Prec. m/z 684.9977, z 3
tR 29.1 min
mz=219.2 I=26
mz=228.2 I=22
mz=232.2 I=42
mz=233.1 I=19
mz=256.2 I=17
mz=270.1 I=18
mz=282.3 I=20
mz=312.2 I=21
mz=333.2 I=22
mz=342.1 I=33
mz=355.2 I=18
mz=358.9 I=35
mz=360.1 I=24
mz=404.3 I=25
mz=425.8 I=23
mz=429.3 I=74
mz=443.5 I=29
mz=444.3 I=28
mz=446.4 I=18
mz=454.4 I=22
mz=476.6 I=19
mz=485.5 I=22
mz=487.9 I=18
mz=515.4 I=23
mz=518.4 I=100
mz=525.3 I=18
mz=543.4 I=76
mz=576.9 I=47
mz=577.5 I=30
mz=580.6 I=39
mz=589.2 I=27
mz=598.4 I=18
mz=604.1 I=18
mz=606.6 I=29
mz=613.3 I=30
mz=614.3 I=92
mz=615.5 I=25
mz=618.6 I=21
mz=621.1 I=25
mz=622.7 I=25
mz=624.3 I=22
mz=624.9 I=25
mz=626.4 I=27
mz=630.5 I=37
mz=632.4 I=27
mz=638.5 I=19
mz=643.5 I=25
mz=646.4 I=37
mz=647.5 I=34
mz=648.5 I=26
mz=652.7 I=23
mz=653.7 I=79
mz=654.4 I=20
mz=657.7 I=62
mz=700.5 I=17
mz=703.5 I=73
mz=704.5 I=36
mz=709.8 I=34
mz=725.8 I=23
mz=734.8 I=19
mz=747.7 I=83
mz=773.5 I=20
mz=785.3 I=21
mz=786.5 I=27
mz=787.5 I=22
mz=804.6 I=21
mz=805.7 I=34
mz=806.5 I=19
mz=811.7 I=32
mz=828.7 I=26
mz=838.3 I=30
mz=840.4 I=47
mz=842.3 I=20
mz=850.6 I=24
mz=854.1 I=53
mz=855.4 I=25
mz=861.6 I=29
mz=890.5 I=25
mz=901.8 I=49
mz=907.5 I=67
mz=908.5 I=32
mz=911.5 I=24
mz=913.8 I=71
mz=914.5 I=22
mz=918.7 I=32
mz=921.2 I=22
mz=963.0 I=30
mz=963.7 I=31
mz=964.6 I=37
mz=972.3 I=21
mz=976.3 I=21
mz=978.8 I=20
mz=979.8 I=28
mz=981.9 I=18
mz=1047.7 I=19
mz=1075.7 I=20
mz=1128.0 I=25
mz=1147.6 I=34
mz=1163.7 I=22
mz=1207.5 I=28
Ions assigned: 518.4 is y5+; 747.7 is y14++; 703.5 is y7+; 913.8 is y17++; 907.5 is y9+; 657.7 is b6+; 576.9 is y11++; 646.4 is y6+; 908.5 is y9+ isotope; 918.7 is b17++; 963.0 is y18++; 861.6 is b16++; 786.5 is b7+; 850.6 is y8+; 454.4 is y9++; 228.2 is b2+; 804.6 is y15++; 978.8 is y10+; 1075.7 is b9+; 446.4 is b4+
Proposed sequence: KVFANPEDC(pam)AGFGKGENAK 0.85
PTMs: propionamide on C9; Calculated mass: 2051.9735 Da; Intensity explained: 27%; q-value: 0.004; Precursor neutral mass: 2051.971 Da; Order taken from the database: F3-A4, G15-E16, A18-K19

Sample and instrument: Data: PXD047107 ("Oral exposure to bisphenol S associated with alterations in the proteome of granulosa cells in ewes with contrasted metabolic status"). Derived from Ovis aries. The proteins underwent trypsin digestion. These spectra were measured on LTQ Orbitrap Velos. Fragment m/z values are accurate only to about 0.5.